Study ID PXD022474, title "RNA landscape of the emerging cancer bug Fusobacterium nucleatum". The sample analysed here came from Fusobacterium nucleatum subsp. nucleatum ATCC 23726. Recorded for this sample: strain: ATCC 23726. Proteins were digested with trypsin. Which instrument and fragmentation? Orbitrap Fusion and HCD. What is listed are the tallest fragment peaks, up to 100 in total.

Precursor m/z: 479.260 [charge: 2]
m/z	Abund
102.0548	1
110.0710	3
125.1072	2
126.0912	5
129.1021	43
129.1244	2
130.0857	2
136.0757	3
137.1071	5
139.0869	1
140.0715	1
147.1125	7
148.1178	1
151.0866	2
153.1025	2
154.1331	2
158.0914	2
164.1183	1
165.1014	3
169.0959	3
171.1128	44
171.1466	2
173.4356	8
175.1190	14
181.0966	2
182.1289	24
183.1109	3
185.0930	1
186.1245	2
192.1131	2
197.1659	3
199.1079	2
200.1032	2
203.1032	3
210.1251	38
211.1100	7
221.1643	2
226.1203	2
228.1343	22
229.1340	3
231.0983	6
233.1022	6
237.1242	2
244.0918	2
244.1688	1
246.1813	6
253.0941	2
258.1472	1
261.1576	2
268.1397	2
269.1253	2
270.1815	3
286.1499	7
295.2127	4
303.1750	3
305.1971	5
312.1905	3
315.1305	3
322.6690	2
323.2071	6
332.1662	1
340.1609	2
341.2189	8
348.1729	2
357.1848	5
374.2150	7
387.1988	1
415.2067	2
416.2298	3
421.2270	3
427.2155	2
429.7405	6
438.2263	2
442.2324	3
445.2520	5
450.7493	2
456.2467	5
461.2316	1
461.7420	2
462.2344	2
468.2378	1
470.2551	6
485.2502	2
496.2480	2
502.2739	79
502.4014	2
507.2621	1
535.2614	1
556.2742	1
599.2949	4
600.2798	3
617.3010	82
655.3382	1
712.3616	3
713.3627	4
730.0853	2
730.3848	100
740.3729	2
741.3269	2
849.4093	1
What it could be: {"(ac)-GKLDGAAQR": 0.85}
Modifications: acetylation on the N-terminus
Chemical formula: C39H68N14O14
Share of listed intensity explained: 60%
Cleavages seen: 8 of 8
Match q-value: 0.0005
Source protein: Glyceraldehyde-3-phosphate dehydrogenase (gap, D5RAR0)
Residues: 226-234
Taxon: Fusobacterium nucleatum
Residues the ladder does not order: none
Peak labels: 730.3848 y7; 617.3010 y6; 502.2739 y5; 210.1251 b2-H2O; 228.1343 b2; 175.1190 y1; 341.2189 b3; 211.1100 b2-NH3; 374.2150 y3; 286.1499 y2-NH3; 323.2071 b3-H2O; 429.7405 y8^2+; 470.2551 parent-H2O^2+; 357.1848 y3-NH3; 445.2520 y4; 456.2467 b4; 713.3627 y7-NH3; 599.2949 y6-H2O; 600.2798 y6-NH3; 315.1305 int(DGAA); 421.2270 y8-NH3^2+; 303.1750 y2; 200.1032 int(AQ); 485.2502 y5-NH3; 158.0914 y1-NH3; 244.0918 int(DGA); 655.3382 b7